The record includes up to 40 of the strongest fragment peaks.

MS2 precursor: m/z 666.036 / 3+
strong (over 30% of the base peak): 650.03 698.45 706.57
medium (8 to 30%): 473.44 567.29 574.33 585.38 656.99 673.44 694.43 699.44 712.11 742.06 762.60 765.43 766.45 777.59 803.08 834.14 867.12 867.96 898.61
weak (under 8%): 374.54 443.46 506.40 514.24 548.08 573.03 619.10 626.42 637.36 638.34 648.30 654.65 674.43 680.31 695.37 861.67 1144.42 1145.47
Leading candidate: SLEIAALPQADDVVTVVQK
Chance of being right: 99%
Calculated monoisotopic mass: 1995.0888 Da | Matched intensity: 70% | Bond coverage: 10 of 18
Annotation: 473.44 -> y4+, 574.33 -> y5+, 673.44 -> y6+, 650.03 -> y12++, 706.57 -> y13++, 742.06 -> y14++, 777.59 -> y15++, 834.14 -> y16++, 898.61 -> y17++, 514.24 -> b5+, 585.38 -> b6+, 698.45 -> b7+, 712.11 -> b14++, 762.60 -> b15++, 861.67 -> b17++, 567.29 -> b6-H2O+, 803.08 -> b16-H2O++, 674.43 -> y6+ isotope, 699.44 -> b7+ isotope

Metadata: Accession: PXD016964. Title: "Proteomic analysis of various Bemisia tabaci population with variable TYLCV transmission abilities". organism=Bemisia tabaci. Sample conditions: material: whole adult insects; medium: cotton seedlings. Digestion of the proteins employed trypsin. The mass spectrometer used for acquisition was LTQ Orbitrap Velos. The fragment scans are low resolution (about ±0.5 m/z).